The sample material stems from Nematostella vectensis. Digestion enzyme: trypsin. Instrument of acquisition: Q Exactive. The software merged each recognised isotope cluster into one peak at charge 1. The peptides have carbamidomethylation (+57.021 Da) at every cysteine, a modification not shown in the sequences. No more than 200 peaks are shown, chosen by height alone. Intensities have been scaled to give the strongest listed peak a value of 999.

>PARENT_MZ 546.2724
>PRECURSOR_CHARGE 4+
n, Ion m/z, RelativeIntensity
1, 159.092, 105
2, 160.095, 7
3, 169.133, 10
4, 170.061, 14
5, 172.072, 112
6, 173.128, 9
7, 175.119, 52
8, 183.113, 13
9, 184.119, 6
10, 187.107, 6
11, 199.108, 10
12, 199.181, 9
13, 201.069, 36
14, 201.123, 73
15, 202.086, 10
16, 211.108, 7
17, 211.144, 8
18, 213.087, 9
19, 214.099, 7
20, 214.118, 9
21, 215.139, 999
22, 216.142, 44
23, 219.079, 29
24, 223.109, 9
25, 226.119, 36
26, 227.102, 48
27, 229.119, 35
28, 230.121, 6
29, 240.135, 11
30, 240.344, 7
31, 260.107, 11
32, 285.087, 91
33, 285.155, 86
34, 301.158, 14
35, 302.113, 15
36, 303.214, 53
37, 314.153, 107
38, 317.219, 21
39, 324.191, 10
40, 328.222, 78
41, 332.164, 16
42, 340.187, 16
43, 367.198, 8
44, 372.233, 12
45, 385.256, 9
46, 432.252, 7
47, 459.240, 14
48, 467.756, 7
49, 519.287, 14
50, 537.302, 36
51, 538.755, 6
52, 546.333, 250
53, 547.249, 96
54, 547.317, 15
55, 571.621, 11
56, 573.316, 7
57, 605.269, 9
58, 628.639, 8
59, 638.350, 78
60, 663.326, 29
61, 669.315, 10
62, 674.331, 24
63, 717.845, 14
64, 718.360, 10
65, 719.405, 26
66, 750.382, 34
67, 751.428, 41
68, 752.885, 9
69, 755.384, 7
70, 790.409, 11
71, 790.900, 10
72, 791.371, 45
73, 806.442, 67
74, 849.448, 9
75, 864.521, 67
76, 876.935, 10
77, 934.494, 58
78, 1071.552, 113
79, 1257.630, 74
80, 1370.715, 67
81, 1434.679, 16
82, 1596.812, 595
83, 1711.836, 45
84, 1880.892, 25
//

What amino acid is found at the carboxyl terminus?
The residue is arginine (R).

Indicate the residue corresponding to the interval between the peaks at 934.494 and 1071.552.
Between the peaks lies a gap of 137.058, matching histidine (H), for which the residue mass is 137.059.

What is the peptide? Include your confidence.
NGIWDPEIWHQSSLSEKR
Certainty: 99%

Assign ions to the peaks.
159.09 = immonium W, 160.10 = immonium W 13C, 172.07 = b2, 173.13 = internal-SL-CO, 175.12 = y1, 183.11 = internal-SL-H2O, 199.11 = internal-PE-CO, 201.12 = internal-SL, 213.09 = internal-DP, 227.10 = internal-PE, 285.16 = b3, 302.11 = internal-WD, 303.21 = y2, 340.19 = internal-PEI, 432.25 = y3, 459.24 = y8-NH3 2+, 519.29 = y4, 663.33 = internal-PEIWH, 719.41 = y6, 750.38 = y12 2+, 806.44 = y7, 934.49 = y8, 1071.55 = y9, 1257.63 = y10, 1370.72 = y11, 1596.81 = y13, 1711.84 = y14, 1880.89 = y15-NH3

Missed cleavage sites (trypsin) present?
1 missed: after K17.

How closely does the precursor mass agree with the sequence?
With a calculated m/z of 546.2724, the error comes to +0.1 ppm.